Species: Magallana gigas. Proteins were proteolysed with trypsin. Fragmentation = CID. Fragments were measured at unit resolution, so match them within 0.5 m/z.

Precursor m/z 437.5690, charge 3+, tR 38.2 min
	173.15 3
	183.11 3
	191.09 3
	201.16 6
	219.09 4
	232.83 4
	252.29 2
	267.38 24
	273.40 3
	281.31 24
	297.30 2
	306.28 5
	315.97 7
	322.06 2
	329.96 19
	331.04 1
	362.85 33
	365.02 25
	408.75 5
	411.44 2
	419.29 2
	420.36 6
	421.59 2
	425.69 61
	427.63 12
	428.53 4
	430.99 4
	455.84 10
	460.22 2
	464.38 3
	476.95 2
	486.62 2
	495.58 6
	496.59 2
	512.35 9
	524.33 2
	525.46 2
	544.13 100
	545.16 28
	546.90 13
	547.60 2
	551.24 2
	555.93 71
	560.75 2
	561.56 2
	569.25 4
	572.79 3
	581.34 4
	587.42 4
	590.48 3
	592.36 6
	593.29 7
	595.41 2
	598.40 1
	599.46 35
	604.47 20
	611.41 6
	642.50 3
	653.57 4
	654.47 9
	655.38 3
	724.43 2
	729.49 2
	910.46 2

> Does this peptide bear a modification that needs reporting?
No.

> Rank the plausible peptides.
  LSSLADLPETHK [confident]

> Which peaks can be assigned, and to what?
555.93,y10++
599.46,y11++
362.85,y6++
365.02,y10-H2O+++
546.90,y10-H2O++
455.84,y8++
512.35,y9++
593.29,y5-H2O
201.16,b2
420.36,y7++
611.41,y5
587.42,b6
569.25,b6-H2O
183.11,b2-H2O
173.15,a2
910.46,y8
724.43,y6